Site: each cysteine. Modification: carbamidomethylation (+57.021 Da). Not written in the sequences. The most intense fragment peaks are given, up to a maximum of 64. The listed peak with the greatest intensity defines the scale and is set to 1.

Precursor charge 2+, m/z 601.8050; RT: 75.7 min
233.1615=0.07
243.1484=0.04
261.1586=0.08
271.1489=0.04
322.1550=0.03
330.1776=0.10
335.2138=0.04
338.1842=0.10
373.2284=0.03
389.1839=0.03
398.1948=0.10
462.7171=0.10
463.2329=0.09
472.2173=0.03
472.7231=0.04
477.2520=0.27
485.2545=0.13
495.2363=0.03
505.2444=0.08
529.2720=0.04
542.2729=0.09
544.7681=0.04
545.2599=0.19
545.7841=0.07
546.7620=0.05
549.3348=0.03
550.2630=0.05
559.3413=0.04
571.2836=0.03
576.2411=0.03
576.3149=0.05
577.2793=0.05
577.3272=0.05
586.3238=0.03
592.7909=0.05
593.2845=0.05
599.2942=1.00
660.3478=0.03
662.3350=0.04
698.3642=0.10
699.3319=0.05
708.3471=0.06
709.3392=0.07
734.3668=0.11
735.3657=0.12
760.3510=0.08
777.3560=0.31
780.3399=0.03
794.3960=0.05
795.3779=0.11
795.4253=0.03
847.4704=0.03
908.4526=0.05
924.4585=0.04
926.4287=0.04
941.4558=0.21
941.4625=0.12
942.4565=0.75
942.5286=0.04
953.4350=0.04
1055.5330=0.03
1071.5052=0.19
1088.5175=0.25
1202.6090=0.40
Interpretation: LFFN(-17.03)VGGFYR 0.75
Identified fragments:
y2 +YR 338.1842
y3 +F 485.2545
y4 +G 542.2729
y5 +G 599.2942
y6 +V 698.3642
y7 +N(-17.03) 795.3779
y7++ 398.1948
y8 +F 942.4565
y9++ +F 545.2599
b2 +LF 261.1586
b4 +FN(-17.03) 505.2444
b2-H2O 243.1484
a2 233.1615
a4 477.2520
precursor-H2O++ 592.7909
precursor-NH3++ 593.2845
precursor 1202.6090

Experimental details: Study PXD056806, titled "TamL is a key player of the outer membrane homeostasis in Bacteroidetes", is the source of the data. The sample was sourced from Flavobacterium johnsoniae. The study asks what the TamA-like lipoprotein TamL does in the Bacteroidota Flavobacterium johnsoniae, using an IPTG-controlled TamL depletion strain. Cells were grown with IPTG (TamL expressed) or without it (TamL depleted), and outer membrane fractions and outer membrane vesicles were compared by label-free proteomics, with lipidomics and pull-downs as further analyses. Sample conditions: medium: CYE medium. Proteins were digested with trypsin. Analysis was carried out on timsTOF Pro.